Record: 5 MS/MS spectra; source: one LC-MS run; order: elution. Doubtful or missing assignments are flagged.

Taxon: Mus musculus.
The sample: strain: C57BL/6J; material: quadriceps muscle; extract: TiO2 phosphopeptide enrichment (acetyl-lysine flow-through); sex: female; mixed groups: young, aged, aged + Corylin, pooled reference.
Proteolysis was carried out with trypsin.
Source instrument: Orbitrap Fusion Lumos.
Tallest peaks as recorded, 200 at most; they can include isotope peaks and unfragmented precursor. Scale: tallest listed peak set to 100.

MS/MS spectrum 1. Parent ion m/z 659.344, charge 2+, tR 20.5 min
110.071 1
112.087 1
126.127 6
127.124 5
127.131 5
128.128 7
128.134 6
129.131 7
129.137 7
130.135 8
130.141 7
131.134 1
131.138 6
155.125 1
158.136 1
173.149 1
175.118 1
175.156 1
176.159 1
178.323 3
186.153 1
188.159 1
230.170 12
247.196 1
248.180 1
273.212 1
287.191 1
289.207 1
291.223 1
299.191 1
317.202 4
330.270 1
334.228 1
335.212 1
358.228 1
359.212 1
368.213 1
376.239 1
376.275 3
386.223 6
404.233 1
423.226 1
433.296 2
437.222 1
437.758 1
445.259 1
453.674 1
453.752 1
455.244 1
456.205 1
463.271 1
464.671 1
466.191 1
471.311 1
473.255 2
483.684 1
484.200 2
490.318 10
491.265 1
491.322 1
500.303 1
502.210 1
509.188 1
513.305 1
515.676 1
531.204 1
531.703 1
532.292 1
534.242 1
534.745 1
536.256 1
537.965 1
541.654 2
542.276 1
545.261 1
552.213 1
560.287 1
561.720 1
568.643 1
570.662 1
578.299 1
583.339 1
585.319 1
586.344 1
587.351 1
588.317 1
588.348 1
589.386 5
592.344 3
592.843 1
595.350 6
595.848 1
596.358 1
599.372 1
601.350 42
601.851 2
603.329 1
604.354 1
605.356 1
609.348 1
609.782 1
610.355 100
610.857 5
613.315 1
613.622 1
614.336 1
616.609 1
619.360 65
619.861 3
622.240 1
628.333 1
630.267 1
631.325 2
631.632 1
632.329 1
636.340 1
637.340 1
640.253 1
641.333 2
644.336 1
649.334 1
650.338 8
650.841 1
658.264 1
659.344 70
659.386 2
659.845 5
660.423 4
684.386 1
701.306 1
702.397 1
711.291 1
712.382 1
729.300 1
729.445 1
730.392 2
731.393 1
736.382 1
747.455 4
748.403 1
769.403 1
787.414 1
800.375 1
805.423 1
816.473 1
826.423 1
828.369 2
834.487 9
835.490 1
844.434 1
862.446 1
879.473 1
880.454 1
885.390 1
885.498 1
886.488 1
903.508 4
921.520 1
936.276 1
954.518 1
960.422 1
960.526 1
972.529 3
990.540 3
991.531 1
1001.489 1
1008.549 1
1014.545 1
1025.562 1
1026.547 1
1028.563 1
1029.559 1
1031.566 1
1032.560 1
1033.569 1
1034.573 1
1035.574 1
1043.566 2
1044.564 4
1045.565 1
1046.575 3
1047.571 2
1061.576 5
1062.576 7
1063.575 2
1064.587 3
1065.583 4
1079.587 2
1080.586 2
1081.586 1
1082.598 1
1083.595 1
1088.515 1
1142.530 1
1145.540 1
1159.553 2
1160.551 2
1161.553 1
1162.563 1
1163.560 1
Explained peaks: 376.275 [y1 +K[TMT6plex]]; 433.296 [y2 +G]; 490.318 [y3 +G]; 589.386 [y4 +V]; 747.455 [y6 +SA]; 834.487 [y7 +S]; 1001.489 [y8 +S[Phospho]]; 317.202 [b1 +[TMT6plex]-S]; 484.200 [b2 +S[Phospho]]; 729.300 [b5 +SSA]; 828.369 [b6 +V]; 885.390 [b7 +G]; 729.445 [y6-18]; 816.473 [y7-18]; 903.508 [y8-98]; 386.223 [b2-98]; 466.191 [b2-18]; 473.255 [b3-98]; 560.287 [b4-98]; 640.253 [b4-18]; 631.325 [b5-98]; 711.291 [b5-18]; 730.392 [b6-98]; 787.414 [b7-98]; 844.434 [b8-98]; 289.207 [a1]; 456.205 [a2]; 701.306 [a5]; 800.375 [a6]; 610.355 [p-98(2+)]; 650.338 [p-18(2+)]; 659.344 [p(2+)]; 230.170 [cleaved tag]; 126.127 [tag reporter]; 127.124 [tag reporter]; 127.131 [tag reporter]; 128.128 [tag reporter]; 128.134 [tag reporter]; 129.131 [tag reporter]; 129.137 [tag reporter]; 130.135 [tag reporter]; 130.141 [tag reporter]; 131.134 [tag reporter]; 131.138 [tag reporter]; 491.322 [y3 iso1]; 610.857 [p-98(2+) iso1]; 632.329 [b5-98 iso1]; 650.841 [p-18(2+) iso1]; 659.845 [p(2+) iso1]; 731.393 [b6-98 iso1]; 835.490 [y7 iso1]
Candidate: [TMT6plex]-SS[Phospho]SSAVGGK[TMT6plex]
Confidence: probable, 95%
PTMs: a TMT 6/10/11-plex tag on the N-terminus, phosphorylation on S2 and a TMT 6/10/11-plex tag on K9; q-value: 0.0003; From protein: MAP/microtubule affinity-regulating kinase 3 (Mark3, Q03141); Organism: Mus musculus

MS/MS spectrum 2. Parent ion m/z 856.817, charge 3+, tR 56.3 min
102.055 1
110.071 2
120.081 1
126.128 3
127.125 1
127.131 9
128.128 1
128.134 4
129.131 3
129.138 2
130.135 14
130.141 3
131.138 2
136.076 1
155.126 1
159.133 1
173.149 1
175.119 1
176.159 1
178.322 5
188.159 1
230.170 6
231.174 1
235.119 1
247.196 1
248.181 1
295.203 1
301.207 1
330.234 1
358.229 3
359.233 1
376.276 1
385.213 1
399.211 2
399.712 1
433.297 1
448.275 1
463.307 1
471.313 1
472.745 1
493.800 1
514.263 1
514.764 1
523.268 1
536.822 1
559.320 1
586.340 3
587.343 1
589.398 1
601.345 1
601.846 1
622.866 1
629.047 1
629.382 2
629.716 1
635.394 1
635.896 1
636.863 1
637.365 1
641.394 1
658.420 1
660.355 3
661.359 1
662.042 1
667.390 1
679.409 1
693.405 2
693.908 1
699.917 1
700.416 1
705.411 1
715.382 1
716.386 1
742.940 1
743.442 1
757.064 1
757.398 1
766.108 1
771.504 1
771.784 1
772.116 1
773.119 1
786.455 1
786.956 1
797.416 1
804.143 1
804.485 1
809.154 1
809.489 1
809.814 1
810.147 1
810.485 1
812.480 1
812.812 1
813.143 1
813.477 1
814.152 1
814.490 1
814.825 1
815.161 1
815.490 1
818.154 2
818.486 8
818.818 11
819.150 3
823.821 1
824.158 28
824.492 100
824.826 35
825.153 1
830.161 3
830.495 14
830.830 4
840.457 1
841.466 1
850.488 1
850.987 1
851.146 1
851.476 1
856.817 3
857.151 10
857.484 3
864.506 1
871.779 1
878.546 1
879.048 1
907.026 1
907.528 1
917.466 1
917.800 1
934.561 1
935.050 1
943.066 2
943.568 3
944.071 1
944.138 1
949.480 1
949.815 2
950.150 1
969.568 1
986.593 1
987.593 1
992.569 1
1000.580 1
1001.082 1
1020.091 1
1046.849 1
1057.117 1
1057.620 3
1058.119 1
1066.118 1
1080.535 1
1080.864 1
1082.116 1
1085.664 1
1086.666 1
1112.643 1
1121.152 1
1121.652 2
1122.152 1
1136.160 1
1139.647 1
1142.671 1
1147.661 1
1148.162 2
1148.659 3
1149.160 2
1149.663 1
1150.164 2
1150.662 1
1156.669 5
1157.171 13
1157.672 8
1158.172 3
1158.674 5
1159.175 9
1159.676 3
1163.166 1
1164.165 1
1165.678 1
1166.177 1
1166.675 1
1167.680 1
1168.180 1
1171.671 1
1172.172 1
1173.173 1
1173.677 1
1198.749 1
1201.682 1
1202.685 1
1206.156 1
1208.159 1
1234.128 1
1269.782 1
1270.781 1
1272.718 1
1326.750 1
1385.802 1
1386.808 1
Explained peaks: 376.276 [y1 +K[TMT6plex]]; 433.297 [y2 +G]; 589.398 [y3 +R]; 295.203 [y3(2+)]; 358.229 [b1 +[TMT6plex]-Q]; 471.313 [b2 +L]; 586.340 [b3 +D]; 715.382 [b4 +E]; 536.822 [b5(2+) +K[TMT6plex]]; 1201.682 [b6 +E]; 601.345 [b6(2+)]; 1272.718 [b7 +A]; 636.863 [b7(2+)]; 1385.802 [b8 +L]; 693.405 [b8(2+)]; 742.940 [b9(2+) +V]; 786.455 [b10(2+) +S]; 850.488 [b11(2+) +Q]; 907.026 [b12(2+) +L]; 658.420 [y4-98]; 771.504 [y5-98]; 986.593 [y7-98]; 493.800 [y7-98(2+)]; 1085.664 [y8-98]; 1198.749 [y9-98]; 1269.782 [y10-98]; 635.394 [y10-98(2+)]; 699.917 [y11-98(2+)]; 878.546 [y12-98(2+)]; 943.066 [y13-98(2+)]; 1000.580 [y14-98(2+)]; 1057.117 [y15-98(2+)]; 330.234 [a1]; 824.158 [p-98(3+)]; 851.146 [p-17(3+)]; 856.817 [p(3+)]; 102.055 [E immonium]; 230.170 [cleaved tag]; 126.128 [tag reporter]; 127.125 [tag reporter]; 127.131 [tag reporter]; 128.128 [tag reporter]; 128.134 [tag reporter]; 129.131 [tag reporter]; 129.138 [tag reporter]; 130.135 [tag reporter]; 130.141 [tag reporter]; 131.138 [tag reporter]; 231.174 [cleaved tag iso1]; 359.233 [b1 iso1]; 587.343 [b3 iso1]; 601.846 [b6(2+) iso1]; 635.896 [y10-98(2+) iso1]; 637.365 [b7(2+) iso1]; 693.908 [b8(2+) iso1]; 700.416 [y11-98(2+) iso1]; 716.386 [b4 iso1]; 786.956 [b10(2+) iso1]; 850.987 [b11(2+) iso1]; 851.476 [p-17(3+) iso1]; 879.048 [y12-98(2+) iso1]; 907.528 [b12(2+) iso1]; 943.568 [y13-98(2+) iso1]; 944.071 [y13-98(2+) iso2]; 987.593 [y7-98 iso1]; 1001.082 [y14-98(2+) iso1]; 1057.620 [y15-98(2+) iso1]; 1058.119 [y15-98(2+) iso2]; 1086.666 [y8-98 iso1]; 1202.685 [b6 iso1]; 1270.781 [y10-98 iso1]; 1386.808 [b8 iso1]
Candidate: [TMT6plex]-QLDEK[TMT6plex]EALVSQLS[Phospho]RGK[TMT6plex]
Confidence: uncertain, 50%
Runners-up: [TMT6plex]-QLDEK[TMT6plex]EALVS[Phospho]QLSRGK[TMT6plex] - outside chance, 35%
From protein: Myosin-2 (Myh2, G3UW82); Organism: Mus musculus

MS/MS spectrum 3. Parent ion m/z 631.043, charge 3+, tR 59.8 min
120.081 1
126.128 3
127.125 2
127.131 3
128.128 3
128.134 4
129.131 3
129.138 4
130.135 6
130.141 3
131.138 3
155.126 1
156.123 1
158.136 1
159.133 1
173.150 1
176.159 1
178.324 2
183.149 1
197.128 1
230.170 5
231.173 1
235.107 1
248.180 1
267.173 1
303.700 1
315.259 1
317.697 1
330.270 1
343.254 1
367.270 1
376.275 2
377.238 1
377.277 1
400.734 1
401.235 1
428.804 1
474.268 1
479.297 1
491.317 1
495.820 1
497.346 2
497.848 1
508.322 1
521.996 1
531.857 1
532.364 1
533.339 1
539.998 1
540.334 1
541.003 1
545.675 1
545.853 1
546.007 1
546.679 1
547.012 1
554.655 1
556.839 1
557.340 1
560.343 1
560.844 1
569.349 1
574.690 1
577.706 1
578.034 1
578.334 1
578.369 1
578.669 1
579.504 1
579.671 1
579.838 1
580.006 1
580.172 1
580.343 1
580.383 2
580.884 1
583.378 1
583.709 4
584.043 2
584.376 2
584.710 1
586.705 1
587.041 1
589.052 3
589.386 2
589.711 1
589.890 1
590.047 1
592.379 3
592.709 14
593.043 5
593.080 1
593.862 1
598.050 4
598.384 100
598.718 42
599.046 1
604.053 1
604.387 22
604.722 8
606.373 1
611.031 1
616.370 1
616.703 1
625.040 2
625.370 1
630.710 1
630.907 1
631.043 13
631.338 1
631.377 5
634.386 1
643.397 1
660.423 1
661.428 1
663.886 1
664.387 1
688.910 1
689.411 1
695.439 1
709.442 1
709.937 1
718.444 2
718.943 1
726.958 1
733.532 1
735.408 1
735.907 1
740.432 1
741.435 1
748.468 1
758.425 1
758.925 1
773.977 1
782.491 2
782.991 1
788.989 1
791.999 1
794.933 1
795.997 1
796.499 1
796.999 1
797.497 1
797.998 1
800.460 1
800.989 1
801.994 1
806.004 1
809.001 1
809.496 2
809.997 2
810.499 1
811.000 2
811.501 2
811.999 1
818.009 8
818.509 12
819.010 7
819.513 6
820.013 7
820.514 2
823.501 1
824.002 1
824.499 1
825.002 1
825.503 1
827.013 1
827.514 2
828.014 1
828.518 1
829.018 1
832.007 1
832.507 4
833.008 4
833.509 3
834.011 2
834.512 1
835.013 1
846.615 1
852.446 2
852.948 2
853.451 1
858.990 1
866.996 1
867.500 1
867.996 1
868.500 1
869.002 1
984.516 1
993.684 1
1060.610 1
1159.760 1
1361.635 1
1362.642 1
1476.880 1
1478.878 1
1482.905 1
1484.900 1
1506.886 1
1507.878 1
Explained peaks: 376.275 [y1 +K[TMT6plex]]; 733.532 [y2 +K[TMT6plex]]; 367.270 [y2(2+)]; 846.615 [y3 +L]; 993.684 [y4 +F]; 497.346 [y4(2+)]; 377.238 [b1 +[TMT6plex]-F]; 533.339 [b2 +R]; 267.173 [b2(2+)]; 634.386 [b3 +T]; 317.697 [b3(2+)]; 758.425 [b8(2+)]; 531.857 [y5-98(2+)]; 1159.760 [y6-98]; 580.383 [y6-98(2+)]; 616.370 [b3-18]; 800.460 [b5-98]; 400.734 [b5-98(2+)]; 474.268 [b6-98(2+)]; 1060.610 [b7-98]; 709.442 [b8-98(2+)]; 598.384 [p-98(3+)]; 625.040 [p-18(3+)]; 631.043 [p(3+)]; 120.081 [F immonium]; 230.170 [cleaved tag]; 126.128 [tag reporter]; 127.125 [tag reporter]; 127.131 [tag reporter]; 128.128 [tag reporter]; 128.134 [tag reporter]; 129.131 [tag reporter]; 129.138 [tag reporter]; 130.135 [tag reporter]; 130.141 [tag reporter]; 131.138 [tag reporter]; 231.173 [cleaved tag iso1]; 377.277 [y1 iso1]; 401.235 [b5-98(2+) iso1]; 497.848 [y4(2+) iso1]; 580.884 [y6-98(2+) iso1]; 598.718 [p-98(3+) iso1]; 599.046 [p-98(3+) iso2]; 625.370 [p-18(3+) iso1]; 631.377 [p(3+) iso1]; 758.925 [b8(2+) iso1]
Candidate: [TMT6plex]-FRTPS[Phospho]FLK[TMT6plex]K[TMT6plex]
Confidence: favoured, 65%
Runners-up: [TMT6plex]-FRT[Phospho]PSFLK[TMT6plex]K[TMT6plex] - outside chance, 20%

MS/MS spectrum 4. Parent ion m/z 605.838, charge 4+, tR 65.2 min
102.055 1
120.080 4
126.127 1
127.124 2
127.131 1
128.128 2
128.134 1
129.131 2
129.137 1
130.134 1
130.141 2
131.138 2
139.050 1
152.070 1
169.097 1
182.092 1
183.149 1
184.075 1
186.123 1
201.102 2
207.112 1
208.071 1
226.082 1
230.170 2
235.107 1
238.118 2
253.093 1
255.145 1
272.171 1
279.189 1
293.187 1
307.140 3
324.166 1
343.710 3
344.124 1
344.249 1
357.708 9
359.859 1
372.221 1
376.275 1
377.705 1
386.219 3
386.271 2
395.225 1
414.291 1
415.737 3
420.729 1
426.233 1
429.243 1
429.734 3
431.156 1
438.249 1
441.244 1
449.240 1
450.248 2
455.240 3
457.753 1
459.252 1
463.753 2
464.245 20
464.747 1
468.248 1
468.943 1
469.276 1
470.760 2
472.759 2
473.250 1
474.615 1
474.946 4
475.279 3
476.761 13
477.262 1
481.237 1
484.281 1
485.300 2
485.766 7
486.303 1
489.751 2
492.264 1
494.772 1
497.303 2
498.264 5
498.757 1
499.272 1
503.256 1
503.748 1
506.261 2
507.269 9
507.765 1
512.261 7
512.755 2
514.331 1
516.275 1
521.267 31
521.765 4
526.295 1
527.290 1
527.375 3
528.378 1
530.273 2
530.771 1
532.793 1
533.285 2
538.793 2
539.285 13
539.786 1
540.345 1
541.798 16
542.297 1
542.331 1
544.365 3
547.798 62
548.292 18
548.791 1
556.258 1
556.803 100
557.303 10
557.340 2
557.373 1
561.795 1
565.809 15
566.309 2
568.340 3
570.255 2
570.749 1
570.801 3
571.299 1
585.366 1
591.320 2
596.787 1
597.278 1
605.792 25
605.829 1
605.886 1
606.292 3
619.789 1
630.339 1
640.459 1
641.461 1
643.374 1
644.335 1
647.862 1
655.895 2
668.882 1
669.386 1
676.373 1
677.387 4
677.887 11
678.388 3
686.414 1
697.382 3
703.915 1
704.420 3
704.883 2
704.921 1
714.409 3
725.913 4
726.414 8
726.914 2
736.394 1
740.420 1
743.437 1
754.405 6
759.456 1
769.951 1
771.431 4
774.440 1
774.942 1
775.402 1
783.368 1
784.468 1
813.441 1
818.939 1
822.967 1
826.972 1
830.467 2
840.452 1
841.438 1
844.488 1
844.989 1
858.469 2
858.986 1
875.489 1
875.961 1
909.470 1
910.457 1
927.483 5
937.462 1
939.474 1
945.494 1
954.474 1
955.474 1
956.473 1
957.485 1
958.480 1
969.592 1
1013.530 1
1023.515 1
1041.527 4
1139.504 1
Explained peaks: 272.171 [y2 +PR]; 557.340 [y5 +ATL]; 784.468 [y7 +NL]; 527.290 [b5(2+)]; 591.320 [b6(2+) +Q]; 647.862 [b7(2+) +L]; 676.373 [b8(2+) +G]; 704.883 [b9(2+) +G]; 754.405 [b10(2+) +V]; 818.939 [b11(2+) +E]; 875.961 [b12(2+) +N]; 255.145 [y2-17]; 469.276 [y4-17]; 526.295 [y10-18(2+)]; 640.459 [b2-18]; 542.331 [b6-98(2+)]; 655.895 [b9-98(2+)]; 769.951 [b11-98(2+)]; 826.972 [b12-98(2+)]; 102.055 [E immonium]; 230.170 [cleaved tag]; 126.127 [tag reporter]; 127.124 [tag reporter]; 127.131 [tag reporter]; 128.128 [tag reporter]; 128.134 [tag reporter]; 129.131 [tag reporter]; 129.137 [tag reporter]; 130.134 [tag reporter]; 130.141 [tag reporter]; 131.138 [tag reporter]; 641.461 [b2-18 iso1]
Candidate: [TMT6plex]-AK[TMT6plex]S[Phospho]DLQLGGVENLATLPR
Confidence: uncertain, 60%

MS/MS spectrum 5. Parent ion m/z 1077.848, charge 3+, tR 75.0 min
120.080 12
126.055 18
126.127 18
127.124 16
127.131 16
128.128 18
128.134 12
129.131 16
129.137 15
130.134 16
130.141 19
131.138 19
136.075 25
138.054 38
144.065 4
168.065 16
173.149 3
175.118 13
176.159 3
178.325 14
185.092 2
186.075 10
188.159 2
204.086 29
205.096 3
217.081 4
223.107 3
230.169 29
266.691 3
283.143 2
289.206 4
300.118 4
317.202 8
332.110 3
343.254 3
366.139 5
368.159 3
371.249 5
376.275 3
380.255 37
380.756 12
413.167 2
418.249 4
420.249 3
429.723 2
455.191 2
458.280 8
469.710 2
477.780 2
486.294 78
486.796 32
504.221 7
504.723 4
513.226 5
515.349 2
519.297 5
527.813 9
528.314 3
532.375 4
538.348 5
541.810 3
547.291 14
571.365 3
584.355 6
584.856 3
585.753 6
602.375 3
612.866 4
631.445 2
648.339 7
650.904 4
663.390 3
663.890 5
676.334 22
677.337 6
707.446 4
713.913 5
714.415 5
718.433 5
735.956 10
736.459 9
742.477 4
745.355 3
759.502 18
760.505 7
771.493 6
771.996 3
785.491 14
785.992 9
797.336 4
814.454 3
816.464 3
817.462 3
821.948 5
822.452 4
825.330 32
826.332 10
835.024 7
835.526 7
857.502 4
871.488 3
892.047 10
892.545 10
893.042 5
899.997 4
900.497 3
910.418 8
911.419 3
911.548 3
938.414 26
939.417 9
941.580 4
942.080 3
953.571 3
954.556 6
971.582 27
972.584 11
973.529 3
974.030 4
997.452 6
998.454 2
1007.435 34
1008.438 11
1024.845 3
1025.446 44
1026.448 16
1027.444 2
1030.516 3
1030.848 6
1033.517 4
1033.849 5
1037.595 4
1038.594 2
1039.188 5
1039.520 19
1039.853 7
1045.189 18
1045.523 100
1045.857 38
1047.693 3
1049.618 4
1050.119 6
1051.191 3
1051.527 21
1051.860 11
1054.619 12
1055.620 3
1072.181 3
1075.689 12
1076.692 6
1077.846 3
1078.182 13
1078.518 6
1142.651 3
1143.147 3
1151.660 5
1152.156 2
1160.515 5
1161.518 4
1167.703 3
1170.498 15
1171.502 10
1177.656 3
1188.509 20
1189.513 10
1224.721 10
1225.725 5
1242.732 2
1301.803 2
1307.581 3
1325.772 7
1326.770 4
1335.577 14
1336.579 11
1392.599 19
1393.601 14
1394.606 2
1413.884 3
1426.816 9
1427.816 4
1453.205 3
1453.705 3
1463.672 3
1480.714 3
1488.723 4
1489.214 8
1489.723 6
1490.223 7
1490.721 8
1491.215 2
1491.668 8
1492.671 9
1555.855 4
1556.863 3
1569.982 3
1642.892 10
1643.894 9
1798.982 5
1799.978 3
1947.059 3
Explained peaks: 175.118 [y1 +R]; 532.375 [y2 +K[TMT6plex]]; 266.691 [y2(2+)]; 631.445 [y3 +V]; 759.502 [y4 +Q]; 380.255 [y4(2+)]; 971.582 [y6 +PD]; 486.294 [y6(2+)]; 317.202 [b1 +[TMT6plex]-S]; 418.249 [b2 +T]; 547.291 [b3 +E]; 676.334 [b4 +E]; 825.330 [b5 +C[Methylthio]]; 938.414 [b6 +L]; 1025.446 [b7 +S]; 1188.509 [b8 +Y]; 1335.577 [b9 +F]; 1392.599 [b10 +G]; 1491.668 [b11 +V]; 515.349 [y2-17]; 742.477 [y4-17]; 857.502 [y5-17]; 953.571 [y6-18]; 954.556 [y6-17]; 477.780 [y6-17(2+)]; 1054.619 [y7-98]; 527.813 [y7-98(2+)]; 1167.703 [y8-98]; 584.355 [y8-98(2+)]; 1224.721 [y9-98]; 612.866 [y9-98(2+)]; 1325.772 [y10-98]; 663.390 [y10-98(2+)]; 1426.816 [y11-98]; 713.913 [y11-98(2+)]; 1555.855 [y12-98]; 1642.892 [y13-98]; 821.948 [y13-98(2+)]; 871.488 [y14-98(2+)]; 1798.982 [y15-98]; 899.997 [y15-98(2+)]; 973.529 [y16-98(2+)]; 1007.435 [b7-18]; 1170.498 [b8-18]; 289.206 [a1]; 519.297 [a3]; 648.339 [a4]; 797.336 [a5]; 910.418 [a6]; 997.452 [a7]; 1160.515 [a8]; 1307.581 [a9]; 1463.672 [a11]; 1045.189 [p-98(3+)]; 1072.181 [p-17(3+)]; 1077.846 [p(3+)]; 205.096 [int FG]; 217.081 [int SE]; 368.159 [int YFG]; 455.191 [int SYFG]; 120.080 [F immonium]; 136.075 [Y immonium]; 230.169 [cleaved tag]; 126.127 [tag reporter]; 127.124 [tag reporter]; 127.131 [tag reporter]; 128.128 [tag reporter]; 128.134 [tag reporter]; 129.131 [tag reporter]; 129.137 [tag reporter]; 130.134 [tag reporter]; 130.141 [tag reporter]; 131.138 [tag reporter]; 380.756 [y4(2+) iso1]; 486.796 [y6(2+) iso1]; 528.314 [y7-98(2+) iso1]; 584.856 [y8-98(2+) iso1]; 663.890 [y10-98(2+) iso1]; 677.337 [b4 iso1]; 714.415 [y11-98(2+) iso1]; 760.505 [y4 iso1]; 822.452 [y13-98(2+) iso1]; 826.332 [b5 iso1]; 900.497 [y15-98(2+) iso1]; 911.419 [a6 iso1]; 939.417 [b6 iso1]; 972.584 [y6 iso1]; 974.030 [y16-98(2+) iso1]; 998.454 [a7 iso1]; 1008.438 [b7-18 iso1]; 1026.448 [b7 iso1]; 1027.444 [b7 iso2]; 1055.620 [y7-98 iso1]; 1161.518 [a8 iso1]; 1171.502 [b8-18 iso1]; 1189.513 [b8 iso1]; 1225.725 [y9-98 iso1]; 1326.770 [y10-98 iso1]; 1336.579 [b9 iso1]; 1393.601 [b10 iso1]; 1394.606 [b10 iso2]; 1427.816 [y11-98 iso1]; 1492.671 [b11 iso1]; 1556.863 [y12-98 iso1]; 1643.894 [y13-98 iso1]; 1799.978 [y15-98 iso1]
Candidate: [TMT6plex]-STEEC[Methylthio]LSYFGVSETTGLT[Phospho]PDQVK[TMT6plex]R
Confidence: secure, 99%
PTMs: a TMT 6/10/11-plex tag on the N-terminus, methylthio (MMTS) blocking on C5, phosphorylation on T18 and a TMT 6/10/11-plex tag on K23; From protein: Sarcoplasmic/endoplasmic reticulum calcium ATPase 1 (Atp2a1, Q8R429); Organism: Mus musculus